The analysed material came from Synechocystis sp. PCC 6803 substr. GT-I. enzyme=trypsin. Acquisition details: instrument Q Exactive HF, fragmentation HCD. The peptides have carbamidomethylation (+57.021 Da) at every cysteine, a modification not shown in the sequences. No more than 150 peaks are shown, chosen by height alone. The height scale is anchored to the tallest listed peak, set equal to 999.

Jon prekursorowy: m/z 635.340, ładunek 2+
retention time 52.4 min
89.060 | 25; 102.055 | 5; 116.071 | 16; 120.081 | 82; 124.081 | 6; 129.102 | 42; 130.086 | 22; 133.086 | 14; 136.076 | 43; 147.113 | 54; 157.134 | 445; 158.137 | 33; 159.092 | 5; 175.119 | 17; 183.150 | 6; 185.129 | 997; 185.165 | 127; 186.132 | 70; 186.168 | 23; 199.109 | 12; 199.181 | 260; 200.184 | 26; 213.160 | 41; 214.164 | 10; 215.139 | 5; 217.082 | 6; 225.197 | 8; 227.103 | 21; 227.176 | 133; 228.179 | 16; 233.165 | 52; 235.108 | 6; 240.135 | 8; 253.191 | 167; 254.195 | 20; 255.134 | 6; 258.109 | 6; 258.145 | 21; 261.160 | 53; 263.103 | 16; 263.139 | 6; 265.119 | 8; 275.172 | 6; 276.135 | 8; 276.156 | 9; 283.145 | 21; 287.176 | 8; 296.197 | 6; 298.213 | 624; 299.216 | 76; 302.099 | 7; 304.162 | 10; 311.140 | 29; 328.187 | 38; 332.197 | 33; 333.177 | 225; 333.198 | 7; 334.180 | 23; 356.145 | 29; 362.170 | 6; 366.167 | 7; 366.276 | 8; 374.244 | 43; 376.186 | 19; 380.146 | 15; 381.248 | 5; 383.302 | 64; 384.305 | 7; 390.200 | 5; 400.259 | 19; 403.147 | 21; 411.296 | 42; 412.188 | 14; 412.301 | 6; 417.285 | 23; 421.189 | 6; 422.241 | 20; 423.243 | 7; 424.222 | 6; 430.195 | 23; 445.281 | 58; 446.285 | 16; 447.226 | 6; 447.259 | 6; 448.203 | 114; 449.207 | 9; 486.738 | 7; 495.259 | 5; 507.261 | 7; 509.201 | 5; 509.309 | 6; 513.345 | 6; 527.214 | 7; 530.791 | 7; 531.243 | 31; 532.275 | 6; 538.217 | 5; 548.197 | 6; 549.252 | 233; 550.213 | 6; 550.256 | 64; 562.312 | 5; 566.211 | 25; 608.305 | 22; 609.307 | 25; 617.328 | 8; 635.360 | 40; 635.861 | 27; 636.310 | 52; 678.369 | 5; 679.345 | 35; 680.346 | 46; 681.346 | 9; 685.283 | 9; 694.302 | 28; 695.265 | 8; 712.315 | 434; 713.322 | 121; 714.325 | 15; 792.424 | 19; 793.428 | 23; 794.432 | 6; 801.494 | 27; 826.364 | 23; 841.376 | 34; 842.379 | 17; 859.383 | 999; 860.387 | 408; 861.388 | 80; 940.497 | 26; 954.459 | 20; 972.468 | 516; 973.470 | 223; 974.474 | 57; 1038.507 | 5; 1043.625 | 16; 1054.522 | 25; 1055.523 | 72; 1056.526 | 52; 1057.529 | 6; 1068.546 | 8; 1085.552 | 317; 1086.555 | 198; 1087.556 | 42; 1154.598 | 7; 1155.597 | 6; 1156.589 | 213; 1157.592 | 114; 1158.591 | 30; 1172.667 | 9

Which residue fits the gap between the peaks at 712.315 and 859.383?
Here the gap is 147.068, a match for phenylalanine (F) with its residue mass of 147.068.

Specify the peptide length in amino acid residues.
11 residues.

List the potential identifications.
IALLFYTDGEK, very high

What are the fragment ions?
147.113 = y1, 276.156 = y2, 333.177 = y3, 448.203 = y4, 549.252 = y5, 712.315 = y6, 859.383 = y7, 430.195 = y7 2+, 972.468 = y8, 486.738 = y8 2+, 1085.552 = y9, 1156.589 = y10, 185.129 = b2, 298.213 = b3, 411.296 = b4, 129.102 = y1-H2O, 130.086 = y1-NH3, 258.145 = y2-H2O, 531.243 = y5-H2O, 694.302 = y6-H2O, 841.376 = y7-H2O, 421.189 = y7-H2O 2+, 954.459 = y8-H2O, 157.134 = a2, 383.302 = a4, 199.181 = int(LL-CO), 217.082 = int(TD), 227.176 = int(LL), 233.165 = int(LF-CO), 261.160 = int(LF), 265.119 = int(YT), 283.145 = int(FY-CO), 302.099 = int(DGE), 311.140 = int(FY), 374.244 = int(LLF), 380.146 = int(YTD), 403.147 = int(TDGE), 412.188 = int(FYT), 424.222 = int(LFY), 445.281 = int(ALLF), 527.214 = int(FYTD), 102.055 = Imm-E, 120.081 = Imm-F, 136.076 = Imm-Y, 158.137 = a2 isotope, 186.132 = b2 isotope, 200.184 = int(LL-CO) isotope, 228.179 = int(LL) isotope, 299.216 = b3 isotope, 334.180 = y3 isotope, 384.305 = a4 isotope, 412.301 = b4 isotope, 446.285 = int(ALLF) isotope, 449.207 = y4 isotope, 550.256 = y5 isotope, 713.322 = y6 isotope, 714.325 = y6 2nd isotope, 842.379 = y7-H2O isotope, 860.387 = y7 isotope, 861.388 = y7 2nd isotope, 973.470 = y8 isotope, 974.474 = y8 2nd isotope, 1086.555 = y9 isotope, 1087.556 = y9 2nd isotope, 1157.592 = y10 isotope, 1158.591 = y10 2nd isotope
Probable co-eluting peptide: IVDFLAGEFQK/2 at m/z 633.84, with 213.160 = b2, 275.172 = y2, 328.187 = b3, 422.241 = y3, 608.305 = y5, 679.345 = y6, 792.424 = y7, 1054.522 = y9